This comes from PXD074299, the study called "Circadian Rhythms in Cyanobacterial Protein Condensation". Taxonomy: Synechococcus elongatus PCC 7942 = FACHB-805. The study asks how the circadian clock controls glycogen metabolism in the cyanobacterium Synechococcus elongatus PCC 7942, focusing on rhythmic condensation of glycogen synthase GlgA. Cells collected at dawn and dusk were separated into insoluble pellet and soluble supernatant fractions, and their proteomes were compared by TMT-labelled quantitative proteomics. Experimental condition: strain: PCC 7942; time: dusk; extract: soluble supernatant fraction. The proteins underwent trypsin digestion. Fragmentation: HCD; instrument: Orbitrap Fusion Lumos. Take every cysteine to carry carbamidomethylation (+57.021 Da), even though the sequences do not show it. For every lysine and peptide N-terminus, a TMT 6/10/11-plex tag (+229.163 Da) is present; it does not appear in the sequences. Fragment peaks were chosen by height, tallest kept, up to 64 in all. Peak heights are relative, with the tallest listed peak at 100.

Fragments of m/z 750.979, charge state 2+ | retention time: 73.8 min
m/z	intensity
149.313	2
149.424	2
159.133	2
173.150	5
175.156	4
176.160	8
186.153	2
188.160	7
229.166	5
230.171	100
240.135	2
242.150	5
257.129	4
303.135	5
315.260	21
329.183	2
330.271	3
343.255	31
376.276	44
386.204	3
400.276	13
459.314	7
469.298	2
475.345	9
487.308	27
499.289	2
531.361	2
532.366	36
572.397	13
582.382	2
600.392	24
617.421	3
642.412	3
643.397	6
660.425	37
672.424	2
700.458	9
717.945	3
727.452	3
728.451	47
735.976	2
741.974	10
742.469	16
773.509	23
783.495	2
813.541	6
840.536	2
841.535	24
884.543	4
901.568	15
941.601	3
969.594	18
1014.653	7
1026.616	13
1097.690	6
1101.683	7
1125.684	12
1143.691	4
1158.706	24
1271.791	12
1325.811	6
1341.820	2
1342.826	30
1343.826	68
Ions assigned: 376.276 = y1 +K, 475.345 = y2 +V, 532.366 = y3 +G, 660.425 = y4 +Q, 773.509 = y5 +I, 901.568 = y6 +Q, 1014.653 = y7 +L, 1101.683 = y8 +S, 1158.706 = y9 +G, 343.255 = b1 +L, 400.276 = b2 +G, 487.308 = b3 +S, 600.392 = b4 +L, 728.451 = b5 +Q, 841.535 = b6 +I, 969.594 = b7 +Q, 1026.616 = b8 +G, 1125.684 = b9 +V, 642.412 = y4-H2O, 643.397 = y4-NH3, 884.543 = y6-NH3, 469.298 = b3-H2O, 582.382 = b4-H2O, 315.260 = a1, 459.314 = a3, 572.397 = a4, 700.458 = a5, 813.541 = a6, 941.601 = a7, 1097.690 = a9, 741.974 = prec-H2O++, 742.469 = prec-NH3++, 242.150 = internal-LQ, 329.183 = internal-SLQ, 386.204 = internal-GSLQ, 230.171 = whole tag
Proposed sequence: LGSLQIQGVK
Match probability: 99%
Modifications: only the fixed ones
Molecular formula: C62[13C]8H123N15[15N]2O18
Theoretical neutral mass: 1499.9441 Da
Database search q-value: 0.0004
Protein: Zn-dependent hydrolase (Synpcc7942_0399, Q31R88)
Position in protein: 107-116
Protein's organism: Synechococcus elongatus
Precursor neutral mass: 1499.943 Da
Stretches of unproven order: none